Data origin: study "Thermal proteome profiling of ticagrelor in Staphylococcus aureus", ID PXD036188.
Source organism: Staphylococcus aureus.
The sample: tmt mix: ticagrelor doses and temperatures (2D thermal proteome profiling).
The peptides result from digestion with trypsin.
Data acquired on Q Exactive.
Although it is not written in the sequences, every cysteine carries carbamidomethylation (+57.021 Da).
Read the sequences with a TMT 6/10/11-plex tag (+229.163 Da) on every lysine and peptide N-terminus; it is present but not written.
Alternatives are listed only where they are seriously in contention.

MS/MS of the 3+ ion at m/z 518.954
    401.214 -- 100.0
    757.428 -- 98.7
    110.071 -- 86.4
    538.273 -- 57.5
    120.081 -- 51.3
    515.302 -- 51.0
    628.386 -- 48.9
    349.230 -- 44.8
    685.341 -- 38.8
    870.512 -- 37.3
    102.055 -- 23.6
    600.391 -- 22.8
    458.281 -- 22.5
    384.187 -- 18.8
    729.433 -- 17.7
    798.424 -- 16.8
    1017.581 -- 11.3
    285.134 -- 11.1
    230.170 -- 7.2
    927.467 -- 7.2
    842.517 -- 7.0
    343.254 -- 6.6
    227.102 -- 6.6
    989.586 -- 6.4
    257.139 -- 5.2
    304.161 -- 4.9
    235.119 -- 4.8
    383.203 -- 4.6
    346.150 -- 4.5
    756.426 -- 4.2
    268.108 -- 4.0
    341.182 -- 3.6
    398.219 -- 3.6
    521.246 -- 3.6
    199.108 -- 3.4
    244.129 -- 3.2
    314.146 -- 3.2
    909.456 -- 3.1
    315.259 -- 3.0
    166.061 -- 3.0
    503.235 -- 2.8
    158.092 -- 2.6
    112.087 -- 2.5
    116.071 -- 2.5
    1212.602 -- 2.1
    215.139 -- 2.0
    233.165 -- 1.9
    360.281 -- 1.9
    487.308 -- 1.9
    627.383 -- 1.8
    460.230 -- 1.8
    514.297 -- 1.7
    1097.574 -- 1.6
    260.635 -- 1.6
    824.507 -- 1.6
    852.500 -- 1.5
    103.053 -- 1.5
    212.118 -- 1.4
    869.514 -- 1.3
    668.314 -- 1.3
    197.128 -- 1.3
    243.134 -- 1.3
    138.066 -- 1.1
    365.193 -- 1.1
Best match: LDGLELFHPER 0.99
Calculated mass: 1553.8405 Da | Share of listed intensity explained: 90% | Bonds covered: 9 of 10 | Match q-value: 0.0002 | Neutral mass: 1553.840 Da
Fragment assignments:
  304.161 y2 +ER
  401.214 y3 +P
  538.273 y4 +H
  685.341 y5 +F
  798.424 y6 +L
  927.467 y7 +E
  1097.574 y9 +GL
  1212.602 y10 +D
  343.254 b1 +L
  458.281 b2 +D
  515.302 b3 +G
  628.386 b4 +L
  757.428 b5 +E
  870.512 b6 +L
  1017.581 b7 +F
  158.092 y1-NH3
  383.203 y3-H2O
  384.187 y3-NH3
  521.246 y4-NH3
  260.635 y4-H2O++
  668.314 y5-NH3
  909.456 y7-H2O
  852.500 b6-H2O
  315.259 a1
  487.308 a3
  600.391 a4
  729.433 a5
  842.517 a6
  989.586 a7
  199.108 internal PE-CO
  215.139 internal LE-CO
  227.102 internal PE
  235.119 internal HP
  243.134 internal LE
  257.139 internal FH-CO
  285.134 internal FH
  398.219 internal LFH
  102.055 imm. E
  110.071 imm. H
  112.087 imm. R-NH3
  120.081 imm. F
  230.170 whole tag